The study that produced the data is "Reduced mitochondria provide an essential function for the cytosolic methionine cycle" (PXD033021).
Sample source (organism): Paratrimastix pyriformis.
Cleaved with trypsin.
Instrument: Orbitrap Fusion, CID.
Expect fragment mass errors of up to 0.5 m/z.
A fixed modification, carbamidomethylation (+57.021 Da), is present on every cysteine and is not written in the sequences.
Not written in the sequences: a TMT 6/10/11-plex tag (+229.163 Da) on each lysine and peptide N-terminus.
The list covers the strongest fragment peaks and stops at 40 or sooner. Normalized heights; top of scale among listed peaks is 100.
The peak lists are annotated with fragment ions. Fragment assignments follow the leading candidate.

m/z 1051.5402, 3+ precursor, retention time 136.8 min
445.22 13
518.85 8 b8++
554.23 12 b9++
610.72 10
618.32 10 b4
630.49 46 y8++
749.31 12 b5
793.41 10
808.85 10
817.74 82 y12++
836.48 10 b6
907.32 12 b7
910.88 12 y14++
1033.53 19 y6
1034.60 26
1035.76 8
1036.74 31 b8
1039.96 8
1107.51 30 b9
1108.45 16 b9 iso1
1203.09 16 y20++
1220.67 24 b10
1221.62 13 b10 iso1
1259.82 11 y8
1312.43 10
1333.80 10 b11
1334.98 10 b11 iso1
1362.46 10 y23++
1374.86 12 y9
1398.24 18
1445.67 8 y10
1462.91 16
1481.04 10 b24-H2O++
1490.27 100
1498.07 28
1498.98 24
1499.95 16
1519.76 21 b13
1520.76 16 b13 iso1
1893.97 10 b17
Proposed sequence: EATSMSAEAILADSTADLIEQEKDR
Probability correct: 0.99
Competing matches: none found
Molecular formula: C126[13C]8H224N32[15N]2O50S; Precursor error: +0.9 ppm; Share of listed intensity explained: 62%; Cleavages seen: 14 of 24; Organism: Paratrimastix pyriformis; Precursor neutral mass: 3151.599 Da